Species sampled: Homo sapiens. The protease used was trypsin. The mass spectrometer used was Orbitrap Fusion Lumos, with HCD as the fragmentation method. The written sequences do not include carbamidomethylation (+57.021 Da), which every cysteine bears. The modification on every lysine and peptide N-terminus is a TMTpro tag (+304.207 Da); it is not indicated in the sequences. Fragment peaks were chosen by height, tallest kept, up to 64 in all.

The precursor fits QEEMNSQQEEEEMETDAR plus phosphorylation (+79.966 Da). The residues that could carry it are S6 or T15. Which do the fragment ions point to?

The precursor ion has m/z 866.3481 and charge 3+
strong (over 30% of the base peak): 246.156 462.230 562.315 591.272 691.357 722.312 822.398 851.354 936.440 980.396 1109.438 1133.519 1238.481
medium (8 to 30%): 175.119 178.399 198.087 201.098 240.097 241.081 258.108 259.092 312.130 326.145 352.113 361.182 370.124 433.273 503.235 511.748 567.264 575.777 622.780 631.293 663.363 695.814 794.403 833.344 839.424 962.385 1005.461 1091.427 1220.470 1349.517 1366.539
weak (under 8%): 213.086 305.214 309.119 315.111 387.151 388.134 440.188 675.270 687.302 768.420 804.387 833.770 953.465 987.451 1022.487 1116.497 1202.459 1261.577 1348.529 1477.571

S6 accounts for y8 at 980.396, y9 at 1109.438 and y10 at 1238.481, which T15 cannot do. S6 bears the modification, and the peptide is QEEMNS[Phospho]QQEEEEMETDAR.

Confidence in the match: 0.99
Assigned peaks: 175.119: y1, 240.097: int QE-H2O, 241.081: int EE-H2O, 246.156: y2, 258.108: int QE, 259.092: int EE, 305.214: tag ion, 361.182: y3, 370.124: int EEE-H2O, 387.151: int QEE, 388.134: int EEE, 433.273: b1, 462.230: y4, 562.315: b2, 591.272: y5, 663.363: a3, 691.357: b3, 722.312: y6, 794.403: a4, 804.387: b4-H2O, 822.398: b4, 833.344: y7-H2O, 851.354: y7, 936.440: b5, 962.385: y8-H2O, 980.396: y8, 1005.461: b6-H3PO4, 1091.427: y9-H2O, 1109.438: y9, 1133.519: b7-H3PO4, 1220.470: y10-H2O, 1238.481: y10, 1261.577: b8-H3PO4, 1348.529: y11-H2O, 1349.517: y11-NH3, 1366.539: y11, 1477.571: y12-NH3